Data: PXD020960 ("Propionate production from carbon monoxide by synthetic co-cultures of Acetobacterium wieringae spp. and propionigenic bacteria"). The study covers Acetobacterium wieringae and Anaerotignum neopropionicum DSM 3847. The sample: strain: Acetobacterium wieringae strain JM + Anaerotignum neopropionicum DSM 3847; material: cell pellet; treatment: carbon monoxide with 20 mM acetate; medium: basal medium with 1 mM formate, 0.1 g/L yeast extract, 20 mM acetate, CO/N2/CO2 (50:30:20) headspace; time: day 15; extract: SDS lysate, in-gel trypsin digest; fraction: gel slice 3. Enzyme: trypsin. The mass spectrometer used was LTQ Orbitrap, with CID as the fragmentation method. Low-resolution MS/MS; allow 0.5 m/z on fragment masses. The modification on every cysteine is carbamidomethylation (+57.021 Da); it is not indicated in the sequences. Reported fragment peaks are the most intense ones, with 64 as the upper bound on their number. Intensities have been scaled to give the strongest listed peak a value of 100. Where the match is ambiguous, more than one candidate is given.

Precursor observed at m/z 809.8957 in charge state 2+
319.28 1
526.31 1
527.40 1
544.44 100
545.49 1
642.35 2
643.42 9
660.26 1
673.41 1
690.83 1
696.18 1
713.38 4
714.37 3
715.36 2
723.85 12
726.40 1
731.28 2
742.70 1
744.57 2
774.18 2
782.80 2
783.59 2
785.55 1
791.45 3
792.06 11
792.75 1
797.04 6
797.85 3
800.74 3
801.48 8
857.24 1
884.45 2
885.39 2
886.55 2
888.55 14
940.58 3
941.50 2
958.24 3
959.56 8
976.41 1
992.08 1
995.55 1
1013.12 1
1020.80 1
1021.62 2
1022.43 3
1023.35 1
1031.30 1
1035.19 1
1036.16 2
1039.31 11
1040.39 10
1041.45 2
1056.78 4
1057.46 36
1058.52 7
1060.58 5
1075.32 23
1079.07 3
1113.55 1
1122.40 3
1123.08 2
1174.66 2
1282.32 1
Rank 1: TATGNNTASGTVPQSGR (0.99)
Modified residues: none | Precursor error: +3.8 ppm | Share of listed intensity explained: 56% | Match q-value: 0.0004 | Protein: DUF348 domain-containing protein (ACWI_17290, A0A1F2PII4) | Protein positions: 281-297 | Species: Acetobacterium wieringae | Specificity: one end was not made by the enzyme | Stretches of unproven order: T1-A2, T3-N5, S9-T11, P13-R17
Peak annotations: y5 at 544.44; b12-18 at 1057.46; y9 at 888.55; y15^2 at 723.85; y6 at 643.42; y10 at 959.56; y11 at 1060.58; b8-18 at 713.38; y8-18 at 783.59; y12 at 1174.66; b7-18 at 642.35; b8 at 731.28; y5 iso1 at 545.49